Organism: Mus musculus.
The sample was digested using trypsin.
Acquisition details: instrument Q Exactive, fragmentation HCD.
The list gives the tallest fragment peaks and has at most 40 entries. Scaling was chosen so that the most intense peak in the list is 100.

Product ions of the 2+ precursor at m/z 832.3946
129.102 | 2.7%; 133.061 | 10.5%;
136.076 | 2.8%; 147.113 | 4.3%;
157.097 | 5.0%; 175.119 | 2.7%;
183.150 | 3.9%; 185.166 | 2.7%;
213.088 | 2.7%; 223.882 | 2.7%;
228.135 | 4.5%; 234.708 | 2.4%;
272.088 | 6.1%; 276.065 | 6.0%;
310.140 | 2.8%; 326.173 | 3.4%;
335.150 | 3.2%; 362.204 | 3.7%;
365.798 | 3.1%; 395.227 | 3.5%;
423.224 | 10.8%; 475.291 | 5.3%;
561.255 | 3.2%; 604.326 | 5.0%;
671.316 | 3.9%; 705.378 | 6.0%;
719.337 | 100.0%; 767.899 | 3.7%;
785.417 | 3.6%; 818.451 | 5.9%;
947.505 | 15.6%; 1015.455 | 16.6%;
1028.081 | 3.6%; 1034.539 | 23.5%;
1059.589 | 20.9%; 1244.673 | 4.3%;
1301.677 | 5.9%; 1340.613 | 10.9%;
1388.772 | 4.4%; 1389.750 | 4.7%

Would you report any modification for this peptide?
Yes (carbamidomethylation on C2).

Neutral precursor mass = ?
1662.775 Da, found by subtracting 1.00728 from the m/z and multiplying the difference by 2.

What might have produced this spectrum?
1. DC[+57.0215]SGPLSELTELNTK (highly likely)

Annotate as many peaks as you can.
| m/z | ion |
|---|---|
| 129.102 | y1-H2O |
| 147.113 | y1 |
| 276.065 | b2 |
| 362.204 | y3 |
| 475.291 | y4 |
| 604.326 | y5 |
| 705.378 | y6 |
| 947.505 | y8 |
| 1034.539 | y9 |
| 1244.673 | y11 |

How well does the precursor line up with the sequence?
Error -1.5 ppm vs. calculated m/z 832.3958.

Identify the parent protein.
Vesicle transport protein SEC20 (Bnip1, Q6QD59), residues 32 to 46.